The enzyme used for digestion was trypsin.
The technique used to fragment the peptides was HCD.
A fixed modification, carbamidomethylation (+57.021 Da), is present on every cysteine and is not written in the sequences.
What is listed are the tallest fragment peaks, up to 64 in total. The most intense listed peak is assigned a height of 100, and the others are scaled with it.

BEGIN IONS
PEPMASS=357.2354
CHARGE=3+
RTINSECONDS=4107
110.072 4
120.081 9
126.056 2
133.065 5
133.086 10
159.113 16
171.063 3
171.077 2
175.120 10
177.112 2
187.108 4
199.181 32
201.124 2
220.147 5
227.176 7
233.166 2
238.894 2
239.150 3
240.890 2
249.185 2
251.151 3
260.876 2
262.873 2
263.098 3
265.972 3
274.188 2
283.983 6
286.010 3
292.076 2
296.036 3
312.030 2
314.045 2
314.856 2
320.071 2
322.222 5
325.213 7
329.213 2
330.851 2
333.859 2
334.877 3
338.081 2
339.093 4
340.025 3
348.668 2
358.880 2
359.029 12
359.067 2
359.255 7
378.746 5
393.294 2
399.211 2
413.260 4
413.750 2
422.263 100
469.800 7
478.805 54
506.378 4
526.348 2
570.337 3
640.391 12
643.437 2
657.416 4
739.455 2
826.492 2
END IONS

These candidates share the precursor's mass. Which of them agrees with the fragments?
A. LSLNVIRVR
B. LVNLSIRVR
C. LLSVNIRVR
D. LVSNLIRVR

Option: C; peptide: LLSVNIRVR. b and y ions with a match: 6 for A, 4 for B, 8 for C and 4 for D.

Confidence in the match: 0.99
Ion assignments: 175.120 [y1+] | 274.188 [y2+] | 657.416 [y5+] | 329.213 [y5++] | 378.746 [y6++] | 422.263 [y7++] | 478.805 [y8++] | 227.176 [b2+] | 413.260 [y3-NH3+] | 526.348 [y4-NH3+] | 739.455 [y6-NH3+] | 826.492 [y7-NH3+] | 413.750 [y7-NH3++] | 469.800 [y8-H2O++] | 199.181 [a2+] | 159.113 [internal-SV-CO] | 187.108 [internal-SV] | 201.124 [internal-LS]